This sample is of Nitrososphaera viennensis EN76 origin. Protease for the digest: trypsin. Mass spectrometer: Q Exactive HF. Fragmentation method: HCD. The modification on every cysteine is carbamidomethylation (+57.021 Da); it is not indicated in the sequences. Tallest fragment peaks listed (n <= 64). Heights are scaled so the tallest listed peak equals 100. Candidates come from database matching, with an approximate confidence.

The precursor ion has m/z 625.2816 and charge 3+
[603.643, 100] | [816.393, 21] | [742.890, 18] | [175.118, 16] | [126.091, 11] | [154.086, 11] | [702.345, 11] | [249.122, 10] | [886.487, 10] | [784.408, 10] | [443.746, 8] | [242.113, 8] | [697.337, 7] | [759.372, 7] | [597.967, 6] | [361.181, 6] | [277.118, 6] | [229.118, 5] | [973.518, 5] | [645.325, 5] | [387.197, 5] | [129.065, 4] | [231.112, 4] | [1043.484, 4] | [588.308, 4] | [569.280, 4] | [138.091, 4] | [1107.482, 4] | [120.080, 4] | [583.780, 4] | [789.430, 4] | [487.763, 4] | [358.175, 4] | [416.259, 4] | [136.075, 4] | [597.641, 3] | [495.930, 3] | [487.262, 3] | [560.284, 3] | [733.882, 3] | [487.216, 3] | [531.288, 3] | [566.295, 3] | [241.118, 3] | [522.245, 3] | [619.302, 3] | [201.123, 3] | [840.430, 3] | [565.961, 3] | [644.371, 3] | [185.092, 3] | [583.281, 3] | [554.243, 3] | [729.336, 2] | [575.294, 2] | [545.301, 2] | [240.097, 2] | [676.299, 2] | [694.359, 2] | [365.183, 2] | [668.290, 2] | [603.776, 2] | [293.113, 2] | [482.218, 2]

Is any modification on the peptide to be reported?
Yes, as follows: oxidation on M9.

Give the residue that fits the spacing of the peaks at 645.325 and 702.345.
gap=57.020; residue=glycine (G); residue mass=57.021

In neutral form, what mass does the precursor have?
(m/z − 1.00728) × 3 = 1872.823 Da.

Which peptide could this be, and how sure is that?
EFVEYVSGM[Oxidation]GGGGGGLGER, probability 0.99

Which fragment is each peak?
F immonium at 120.080 | Y immonium at 136.075 | y1 at 175.118 | a2 at 249.122 | b2 at 277.118 | b3-H2O at 358.175 | y3 at 361.181 | y11²⁺ at 482.218 | b4-H2O at 487.216 | y13-CH4SO²⁺ at 522.245 | y5 at 531.288 | y13²⁺ at 554.243 | y6 at 588.308 | y14²⁺ at 603.776 | y7 at 645.325 | b5 at 668.290 | y15-H2O²⁺ at 676.299 | y8 at 702.345 | y9 at 759.372 | y10 at 816.393 | y13-CH4SO at 1043.484 | y13 at 1107.482

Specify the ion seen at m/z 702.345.
For m/z 702.345, the assignment is y8: the last 8 residues (GGGGLGER), charge 1+.

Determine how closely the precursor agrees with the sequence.
Error -4.4 ppm vs. calculated m/z 625.2844.